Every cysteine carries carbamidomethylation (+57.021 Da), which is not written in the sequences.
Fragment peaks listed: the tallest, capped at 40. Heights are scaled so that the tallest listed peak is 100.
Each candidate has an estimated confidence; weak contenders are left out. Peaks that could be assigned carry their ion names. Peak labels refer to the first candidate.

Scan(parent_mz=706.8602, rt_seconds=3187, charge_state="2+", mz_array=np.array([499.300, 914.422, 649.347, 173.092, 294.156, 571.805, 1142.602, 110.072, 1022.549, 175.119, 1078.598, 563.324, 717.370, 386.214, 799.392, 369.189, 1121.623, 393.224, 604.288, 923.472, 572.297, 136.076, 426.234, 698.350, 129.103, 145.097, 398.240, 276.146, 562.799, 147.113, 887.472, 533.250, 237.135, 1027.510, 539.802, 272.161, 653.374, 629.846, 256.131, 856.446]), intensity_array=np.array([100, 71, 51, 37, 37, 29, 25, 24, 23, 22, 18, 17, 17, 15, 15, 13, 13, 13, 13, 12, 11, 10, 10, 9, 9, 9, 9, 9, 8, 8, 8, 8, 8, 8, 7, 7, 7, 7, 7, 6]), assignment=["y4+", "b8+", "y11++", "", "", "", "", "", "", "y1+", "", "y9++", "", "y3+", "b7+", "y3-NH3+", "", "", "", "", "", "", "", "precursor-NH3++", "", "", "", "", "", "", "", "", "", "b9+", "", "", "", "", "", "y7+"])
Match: DGDRIEIDIPNR
Certainty: near certain
Mods: none; Elemental formula: C58H97N19O22; Intensity explained: 45%; From protein: Dihydroxy-acid dehydratase (ilvD, A1B673); Protein positions: 544-555; Observed mass: 1411.706 Da; Residues the ladder does not order: G2-D3, R4-I5, E6-I7, P10-N11
Further peaks fit a co-eluting peptide: TAVPGTGIIAGGPM[+15.9949]R [z=2] - 173.092 [b2+]; 272.161 [b3+]; 426.234 [b5+]; 533.250 [y5+]; 604.288 [y6+]; 717.370 [y7+]; 887.472 [y9+]; 1142.602 [y12+]

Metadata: Sample origin: Paracoccus denitrificans PD1222. Sample conditions: strain: PD1222; material: cells; time: mid-exponential phase; extract: SDS lysate, tryptic peptides (SP3). Digestion: trypsin. Spectrometer: Q Exactive.